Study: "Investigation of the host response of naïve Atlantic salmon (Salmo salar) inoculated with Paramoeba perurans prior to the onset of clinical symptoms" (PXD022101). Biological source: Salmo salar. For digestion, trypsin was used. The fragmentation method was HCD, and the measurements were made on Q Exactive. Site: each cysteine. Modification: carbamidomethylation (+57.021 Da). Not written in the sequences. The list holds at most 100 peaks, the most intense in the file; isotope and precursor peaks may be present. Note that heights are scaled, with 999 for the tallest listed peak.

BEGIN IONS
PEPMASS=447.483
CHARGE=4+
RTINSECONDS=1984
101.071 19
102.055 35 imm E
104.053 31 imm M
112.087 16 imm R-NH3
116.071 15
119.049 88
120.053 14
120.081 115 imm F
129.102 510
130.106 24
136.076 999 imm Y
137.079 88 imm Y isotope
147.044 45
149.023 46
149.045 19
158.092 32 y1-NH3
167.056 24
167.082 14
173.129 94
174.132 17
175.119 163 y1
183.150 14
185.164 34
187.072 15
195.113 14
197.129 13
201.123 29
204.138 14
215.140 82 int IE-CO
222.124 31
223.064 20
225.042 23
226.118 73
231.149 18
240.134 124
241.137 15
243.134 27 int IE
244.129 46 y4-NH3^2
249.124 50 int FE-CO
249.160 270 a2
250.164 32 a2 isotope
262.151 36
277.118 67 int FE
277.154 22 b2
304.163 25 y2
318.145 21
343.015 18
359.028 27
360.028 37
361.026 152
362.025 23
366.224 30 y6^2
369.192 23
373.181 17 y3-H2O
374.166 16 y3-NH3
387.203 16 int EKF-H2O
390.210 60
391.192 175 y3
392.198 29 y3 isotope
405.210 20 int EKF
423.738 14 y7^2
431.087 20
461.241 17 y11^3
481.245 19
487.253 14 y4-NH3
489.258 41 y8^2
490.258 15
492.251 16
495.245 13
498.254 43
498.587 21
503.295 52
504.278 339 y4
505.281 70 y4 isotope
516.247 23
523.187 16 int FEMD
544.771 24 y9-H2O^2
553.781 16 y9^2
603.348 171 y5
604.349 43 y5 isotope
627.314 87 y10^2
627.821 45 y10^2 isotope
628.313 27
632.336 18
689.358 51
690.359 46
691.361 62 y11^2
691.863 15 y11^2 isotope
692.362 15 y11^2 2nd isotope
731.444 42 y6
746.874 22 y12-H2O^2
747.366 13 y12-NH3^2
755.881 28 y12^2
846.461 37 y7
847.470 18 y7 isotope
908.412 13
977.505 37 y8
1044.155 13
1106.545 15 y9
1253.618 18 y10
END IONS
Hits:
* YIEKFEMDKVLSER - 0.99
Modifications: none; Elemental formula: C80H127N19O25S; Explained intensity: 63%; Order not fixed by the main ion series: Y1-I2
Further peaks fit a co-eluting peptide: TVATYLGEIQSR, 3+, precursor 446.57. Ions: b2 201.12, y2 262.15, y3 390.21, y4 503.30, y5 632.34, y6 689.36